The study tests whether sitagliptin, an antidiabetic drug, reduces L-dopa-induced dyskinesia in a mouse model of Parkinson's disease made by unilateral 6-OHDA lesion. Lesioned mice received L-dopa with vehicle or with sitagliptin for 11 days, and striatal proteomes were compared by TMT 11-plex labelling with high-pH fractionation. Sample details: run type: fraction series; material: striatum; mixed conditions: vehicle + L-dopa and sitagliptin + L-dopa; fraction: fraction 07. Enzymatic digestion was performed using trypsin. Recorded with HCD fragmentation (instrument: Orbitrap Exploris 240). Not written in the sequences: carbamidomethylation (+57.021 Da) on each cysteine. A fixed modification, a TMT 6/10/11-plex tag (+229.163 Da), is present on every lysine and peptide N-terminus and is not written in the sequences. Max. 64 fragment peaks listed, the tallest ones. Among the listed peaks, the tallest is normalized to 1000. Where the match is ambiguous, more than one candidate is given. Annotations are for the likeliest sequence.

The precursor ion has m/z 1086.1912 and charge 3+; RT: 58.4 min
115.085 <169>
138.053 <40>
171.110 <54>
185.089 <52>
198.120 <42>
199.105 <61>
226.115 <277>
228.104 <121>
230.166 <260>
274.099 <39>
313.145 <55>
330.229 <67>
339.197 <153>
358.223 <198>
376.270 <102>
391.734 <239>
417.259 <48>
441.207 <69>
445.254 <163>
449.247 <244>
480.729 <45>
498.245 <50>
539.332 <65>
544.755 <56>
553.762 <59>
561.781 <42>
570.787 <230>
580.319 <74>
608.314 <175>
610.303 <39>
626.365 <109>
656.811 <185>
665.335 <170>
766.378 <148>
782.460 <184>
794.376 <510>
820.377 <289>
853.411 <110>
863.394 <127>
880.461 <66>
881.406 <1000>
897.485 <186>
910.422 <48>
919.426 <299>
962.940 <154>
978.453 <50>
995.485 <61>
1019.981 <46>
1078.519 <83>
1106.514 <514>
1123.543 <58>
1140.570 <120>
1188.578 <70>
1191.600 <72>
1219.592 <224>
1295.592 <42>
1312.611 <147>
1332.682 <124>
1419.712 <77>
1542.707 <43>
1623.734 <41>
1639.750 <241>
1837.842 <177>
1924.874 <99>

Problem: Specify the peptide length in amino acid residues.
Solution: The peptide has 25 residues.

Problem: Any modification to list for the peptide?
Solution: No modifications to list.

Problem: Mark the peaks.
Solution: int PT-CO = 171.110, int SP = 185.089, int PQ-CO = 198.120, int PT = 199.105, int PQ = 226.115, whole tag = 230.166, int GES = 274.099, int SPQ = 313.145, a1 = 330.229, int PQL = 339.197, b1 = 358.223, y1 = 376.270, y4^2+ = 391.734, a2 = 417.259, b2 = 445.254, y5^2+ = 449.247, y6-NH3^2+ = 498.245, y2 = 539.332, y7-H2O^2+ = 561.781, y7^2+ = 570.787, a3 = 580.319, b3 = 608.314, y3 = 626.365, y9^2+ = 656.811, b4 = 665.335, a5 = 766.378, y4 = 782.460, b5 = 794.376, y12^2+ = 820.377, a6 = 853.411, b6-H2O = 863.394, y5-NH3 = 880.461, b6 = 881.406, y5 = 897.485, y14-H2O^2+ = 910.422, y14^2+ = 919.426, y15^2+ = 962.940, b7 = 978.453, y6-NH3 = 995.485, a8 = 1078.519, b8 = 1106.514, y7-NH3 = 1123.543, y7 = 1140.570, y19^2+ = 1188.578, a9 = 1191.600, b9 = 1219.592, y9-NH3 = 1295.592, y9 = 1312.611, b10 = 1332.682, b11 = 1419.712, y11 = 1542.707, y12 = 1639.750, y14 = 1837.842, y15 = 1924.874

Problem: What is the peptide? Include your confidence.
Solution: QSYGESPQLLSPTPTEGDQDDRSYK
Estimated probability: 0.99

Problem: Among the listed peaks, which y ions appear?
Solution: y1, y2, y3, y4, y5, y7, y9, y11, y12, y14, y15 and y19.